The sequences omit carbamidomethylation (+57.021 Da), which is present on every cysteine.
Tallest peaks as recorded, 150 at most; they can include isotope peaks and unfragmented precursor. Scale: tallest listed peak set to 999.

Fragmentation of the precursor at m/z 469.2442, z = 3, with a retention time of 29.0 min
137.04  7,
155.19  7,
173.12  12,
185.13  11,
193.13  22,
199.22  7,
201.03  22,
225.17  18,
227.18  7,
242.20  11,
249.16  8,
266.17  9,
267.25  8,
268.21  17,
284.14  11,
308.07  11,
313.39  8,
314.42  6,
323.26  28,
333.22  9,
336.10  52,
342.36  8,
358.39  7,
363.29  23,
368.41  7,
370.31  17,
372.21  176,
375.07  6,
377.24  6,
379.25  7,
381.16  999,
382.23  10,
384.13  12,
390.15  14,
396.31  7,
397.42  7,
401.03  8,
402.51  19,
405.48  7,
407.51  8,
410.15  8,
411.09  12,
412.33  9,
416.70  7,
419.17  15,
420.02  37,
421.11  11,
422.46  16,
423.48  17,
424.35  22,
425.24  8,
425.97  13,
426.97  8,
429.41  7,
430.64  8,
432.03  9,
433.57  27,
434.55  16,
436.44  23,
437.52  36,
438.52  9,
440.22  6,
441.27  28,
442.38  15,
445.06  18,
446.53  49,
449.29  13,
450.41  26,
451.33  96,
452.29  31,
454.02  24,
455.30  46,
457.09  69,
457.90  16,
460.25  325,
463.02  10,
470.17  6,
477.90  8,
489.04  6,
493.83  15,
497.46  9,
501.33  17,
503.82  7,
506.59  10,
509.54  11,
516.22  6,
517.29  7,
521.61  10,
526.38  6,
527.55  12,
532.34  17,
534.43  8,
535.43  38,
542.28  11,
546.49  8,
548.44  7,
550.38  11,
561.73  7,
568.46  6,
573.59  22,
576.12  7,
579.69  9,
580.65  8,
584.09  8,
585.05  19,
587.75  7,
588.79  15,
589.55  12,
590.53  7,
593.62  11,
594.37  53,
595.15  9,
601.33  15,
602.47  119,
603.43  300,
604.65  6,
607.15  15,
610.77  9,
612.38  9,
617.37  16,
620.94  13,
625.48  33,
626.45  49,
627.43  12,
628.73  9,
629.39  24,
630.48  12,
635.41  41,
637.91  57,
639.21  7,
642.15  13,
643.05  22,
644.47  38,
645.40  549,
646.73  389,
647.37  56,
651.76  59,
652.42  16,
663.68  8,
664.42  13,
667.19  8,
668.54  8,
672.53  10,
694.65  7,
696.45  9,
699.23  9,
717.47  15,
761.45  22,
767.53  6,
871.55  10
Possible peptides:
1. LSYR[+10.0083]DPEDK[+8.0142]EK[+8.0142] | high, 99%
PTMs: a heavy SILAC label on R4, a heavy SILAC label on K9 and a heavy SILAC label on K11
Molecular formula: C41[13C]18H94N8[15N]8O22
Calculated mass: 1404.7095 Da
Precursor mass error: +0.9 ppm
Cleavages seen: 5 of 10
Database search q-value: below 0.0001
Source protein: Threonine--tRNA ligase (thrS, A6QHL6)
Organism: Staphylococcus aureus
Precursor neutral mass: 1404.711 Da
Residues whose order the peaks leave open: Y3-D5, P6-E7, D8-E10
Labelled peaks:
381.16  y6++
645.40  b5
646.73  y10++
603.43  y9++
626.45  b10++
535.43  y4
323.26  b5++
436.44  b7++
761.45  y6

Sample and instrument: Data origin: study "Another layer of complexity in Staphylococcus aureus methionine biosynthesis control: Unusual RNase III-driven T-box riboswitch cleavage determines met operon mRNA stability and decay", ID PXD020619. The specimen is from Staphylococcus aureus subsp. aureus str. Newman. Digestion enzyme: trypsin. The spectra were recorded with CID fragmentation. MS2 resolution: low (0.5 m/z tolerance).